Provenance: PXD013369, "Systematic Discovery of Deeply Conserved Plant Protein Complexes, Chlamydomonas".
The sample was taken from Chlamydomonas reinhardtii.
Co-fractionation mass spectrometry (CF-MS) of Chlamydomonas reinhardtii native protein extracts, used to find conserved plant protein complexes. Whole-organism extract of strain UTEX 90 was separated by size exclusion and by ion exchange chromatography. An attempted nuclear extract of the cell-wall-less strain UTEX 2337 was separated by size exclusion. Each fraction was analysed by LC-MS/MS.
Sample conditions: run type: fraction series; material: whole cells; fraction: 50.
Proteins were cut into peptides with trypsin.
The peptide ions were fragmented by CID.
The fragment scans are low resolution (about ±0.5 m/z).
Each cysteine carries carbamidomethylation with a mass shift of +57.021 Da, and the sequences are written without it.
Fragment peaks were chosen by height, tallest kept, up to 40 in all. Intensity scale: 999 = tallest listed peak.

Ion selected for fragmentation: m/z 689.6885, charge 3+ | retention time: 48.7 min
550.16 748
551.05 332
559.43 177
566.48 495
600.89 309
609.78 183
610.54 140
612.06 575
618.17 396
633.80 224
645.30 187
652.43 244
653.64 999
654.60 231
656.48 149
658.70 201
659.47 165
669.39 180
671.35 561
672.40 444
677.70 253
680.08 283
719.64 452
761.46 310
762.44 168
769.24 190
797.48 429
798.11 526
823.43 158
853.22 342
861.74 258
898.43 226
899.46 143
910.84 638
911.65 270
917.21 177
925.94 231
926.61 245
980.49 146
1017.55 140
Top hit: TDEQGVAHLVEHVTFLGSK
Assignment confidence: secure
Modified residues: none
From protein: Uncharacterized protein (CHLRE_17g723250v5, A0A2K3CQG3)
Residues the ladder does not order: T1-D2, A7-V10, E11-H12, T14-K19
Annotated peaks: {"652.43": "y6", "1017.55": "y9", "719.64": "y13++", "769.24": "y14++", "797.48": "y15++", "861.74": "y16++", "925.94": "y17++", "658.70": "b12++", "823.43": "b15-H2O++"}